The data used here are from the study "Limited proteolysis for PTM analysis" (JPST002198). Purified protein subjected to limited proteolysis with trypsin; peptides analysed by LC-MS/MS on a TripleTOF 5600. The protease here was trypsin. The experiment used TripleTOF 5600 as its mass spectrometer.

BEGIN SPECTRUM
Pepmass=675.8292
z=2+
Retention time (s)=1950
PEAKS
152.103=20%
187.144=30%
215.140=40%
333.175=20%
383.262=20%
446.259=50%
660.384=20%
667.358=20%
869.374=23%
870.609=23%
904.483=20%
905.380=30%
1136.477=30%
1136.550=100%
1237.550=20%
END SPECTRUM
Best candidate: LTDDDMTIIEGK
Reliability: 90%
Not ruled out: none
Elemental formula: C56H95N13O23S
Error: +4.0 ppm
Backbone bonds with an ion: 5 of 11
Protein's organism: Escherichia coli
Stretches of unproven order: D3-M6, T7-I8, E10-K12
Ions assigned: y3 at 333.175 | y4 at 446.259 | y6 at 660.384 | y11 at 1237.550 | b2 at 215.140 | b8 at 905.380 | a2 at 187.144